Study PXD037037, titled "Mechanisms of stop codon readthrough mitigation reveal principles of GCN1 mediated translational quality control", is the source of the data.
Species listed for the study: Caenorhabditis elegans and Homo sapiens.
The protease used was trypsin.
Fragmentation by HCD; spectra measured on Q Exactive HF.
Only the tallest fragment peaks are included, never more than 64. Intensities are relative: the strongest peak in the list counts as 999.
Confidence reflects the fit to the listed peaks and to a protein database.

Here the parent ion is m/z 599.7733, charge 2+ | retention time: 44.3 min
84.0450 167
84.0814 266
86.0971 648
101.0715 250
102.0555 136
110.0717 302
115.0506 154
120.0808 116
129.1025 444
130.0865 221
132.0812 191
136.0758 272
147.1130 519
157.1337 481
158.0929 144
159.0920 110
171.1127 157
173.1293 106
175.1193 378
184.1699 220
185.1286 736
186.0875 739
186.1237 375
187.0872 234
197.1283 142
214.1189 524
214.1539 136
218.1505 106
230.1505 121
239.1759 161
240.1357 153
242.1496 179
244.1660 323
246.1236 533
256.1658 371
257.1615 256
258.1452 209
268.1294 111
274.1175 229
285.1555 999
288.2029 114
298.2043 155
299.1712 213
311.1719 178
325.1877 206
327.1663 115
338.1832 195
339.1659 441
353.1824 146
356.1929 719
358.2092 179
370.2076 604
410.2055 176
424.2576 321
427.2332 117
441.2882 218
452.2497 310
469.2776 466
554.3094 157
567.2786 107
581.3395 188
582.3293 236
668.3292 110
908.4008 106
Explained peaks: immonium E-H2O = 84.0450, immonium K-NH3 = 84.0814, immonium Q = 101.0715, immonium E = 102.0555, y1-H2O = 129.1025, y1-NH3 = 130.0865, immonium Y = 136.0758, y1 = 147.1130, immonium W = 159.0920, a2 = 246.1236, y2-H2O = 257.1615, y2-NH3 = 258.1452, b2 = 274.1175, y4 = 567.2786, y5 = 668.3292, y7-NH3 = 908.4008
Peptide candidates:
1) SWQETYEQK - 90%
Theoretical neutral mass: 1197.5302 Da; Precursor error: +1.5 ppm; Bonds covered: 4 of 8; Source protein: Phosphatidylinositol 4-kinase type 2 (CELE_ZC8.6, Q23083); Residues: 574-582; Observed mass: 1197.532 Da; Residues whose order the peaks leave open: S1-W2, Q3-E4, Y6-Q8